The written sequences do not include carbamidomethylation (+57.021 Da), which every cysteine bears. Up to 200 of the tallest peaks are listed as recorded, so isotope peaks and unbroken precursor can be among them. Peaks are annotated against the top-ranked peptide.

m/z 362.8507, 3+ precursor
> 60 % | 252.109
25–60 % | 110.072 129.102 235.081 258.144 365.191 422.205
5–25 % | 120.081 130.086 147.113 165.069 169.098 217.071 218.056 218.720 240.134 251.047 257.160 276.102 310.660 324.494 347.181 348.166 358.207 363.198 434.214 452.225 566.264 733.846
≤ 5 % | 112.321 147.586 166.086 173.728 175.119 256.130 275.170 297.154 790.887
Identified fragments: y1 (147.11) | y2 (275.17) | y3 (422.21) | b2 (252.11) | b3 (365.19) | b4 (452.23) | b5 (566.26) | y1-H2O (129.10) | y1-NH3 (130.09) | y2-H2O (257.16) | y2-NH3 (258.14) | y3-CH4SO (358.21) | b2-NH3 (235.08) | b3-H2O (347.18) | b3-NH3 (348.17) | b4-H2O (434.21) | internal M[+15.9949]Q (276.10) | imm(H) (110.07)
Top candidate: NHISNVM[+15.9949]QK (secure)
Elemental formula: C44H75N15O15S
Matched intensity: 77%
Bond coverage: 7 of 8
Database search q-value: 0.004
Precursor neutral mass: 1085.530 Da
Order not fixed by the main ion series: N1-H2

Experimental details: The protease used was trypsin. These spectra were measured on Q Exactive. Charge deconvolution was applied to those fragments whose charge was readable.